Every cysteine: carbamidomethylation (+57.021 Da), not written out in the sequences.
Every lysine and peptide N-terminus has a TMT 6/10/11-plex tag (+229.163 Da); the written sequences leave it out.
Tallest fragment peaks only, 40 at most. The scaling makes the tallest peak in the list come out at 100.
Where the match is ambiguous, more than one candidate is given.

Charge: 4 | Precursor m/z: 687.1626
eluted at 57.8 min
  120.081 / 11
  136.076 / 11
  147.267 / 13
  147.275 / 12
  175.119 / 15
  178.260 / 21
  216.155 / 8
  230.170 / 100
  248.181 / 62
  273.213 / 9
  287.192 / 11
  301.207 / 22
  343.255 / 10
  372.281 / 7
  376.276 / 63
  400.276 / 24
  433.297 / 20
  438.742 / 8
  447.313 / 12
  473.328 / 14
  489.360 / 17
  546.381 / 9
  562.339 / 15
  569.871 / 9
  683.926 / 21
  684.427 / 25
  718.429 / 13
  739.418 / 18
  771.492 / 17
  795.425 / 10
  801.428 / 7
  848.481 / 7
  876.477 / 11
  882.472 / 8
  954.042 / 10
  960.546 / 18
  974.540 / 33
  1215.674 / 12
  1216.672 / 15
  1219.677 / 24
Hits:
- NKPIINIDPQTAELNHLK [0.90]
Calculated mass: 2744.6157 Da | Matched intensity: 31% | Cleavages seen: 4 of 17 | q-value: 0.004 | Order not shown by the fragments: N1-N6, I7-D8, P9-H16
Matched peaks: 230.170: intact tag, 376.276: y_1, 684.427: b_8(2+) 13C, 683.926: b_8(2+), 489.360: y_2, 569.871: b_6(2+)

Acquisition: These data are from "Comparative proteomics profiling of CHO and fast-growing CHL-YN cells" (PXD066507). Taxonomy: Cricetulus griseus. Sample conditions: tmt channels: CHO-K1-IgG cells, CHL-YN-IgG cells, lung tissue (triplicates); fraction: 12. Enzyme: trypsin. The fragmentation method was HCD, and the measurements were made on Orbitrap Fusion Lumos.